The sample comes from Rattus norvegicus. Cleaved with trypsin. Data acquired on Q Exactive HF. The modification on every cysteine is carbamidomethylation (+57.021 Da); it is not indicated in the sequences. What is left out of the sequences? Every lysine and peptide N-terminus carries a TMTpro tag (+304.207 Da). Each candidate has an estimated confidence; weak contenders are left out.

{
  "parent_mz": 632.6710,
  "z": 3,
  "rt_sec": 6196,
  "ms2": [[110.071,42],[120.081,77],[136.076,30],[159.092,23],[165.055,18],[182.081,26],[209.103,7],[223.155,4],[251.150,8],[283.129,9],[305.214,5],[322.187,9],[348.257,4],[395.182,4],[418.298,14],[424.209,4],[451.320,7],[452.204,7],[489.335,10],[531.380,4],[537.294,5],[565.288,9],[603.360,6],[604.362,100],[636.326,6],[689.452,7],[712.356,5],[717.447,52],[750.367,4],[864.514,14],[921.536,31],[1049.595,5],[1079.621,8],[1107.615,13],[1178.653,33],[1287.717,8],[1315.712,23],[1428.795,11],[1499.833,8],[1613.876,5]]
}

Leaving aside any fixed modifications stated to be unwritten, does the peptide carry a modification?
Nope.

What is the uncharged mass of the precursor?
That works out to 1894.991 Da: (m/z − 1.00728) × 3.

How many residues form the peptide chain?
14 residues.

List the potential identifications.
LADLFGWAHLANTY [99%]

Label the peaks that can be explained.
Imm-H = 110.071, Imm-F = 120.081, Imm-Y = 136.076, Imm-W = 159.092, y1+ = 182.081, int(AH) = 209.103, int(HL-CO) = 223.155, int(HL) = 251.150, y2+ = 283.129, intact tag = 305.214, int(AHL) = 322.187, int(WAH) = 395.182, b1+ = 418.298, int(GWAH) = 452.204, b2+ = 489.335, b3+ = 604.362, a4+ = 689.452, b4+ = 717.447, b5+ = 864.514, b6+ = 921.536, a7+ = 1079.621, b7+ = 1107.615, b8+ = 1178.653, a9+ = 1287.717, b9+ = 1315.712, b10+ = 1428.795, b11+ = 1499.833, b12+ = 1613.876

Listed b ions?
b1, b2, b3, b4, b5, b6, b7, b8, b9, b10, b11 and b12.

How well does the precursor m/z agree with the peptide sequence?
The calculated m/z is 632.6707, so the error is +0.5 ppm.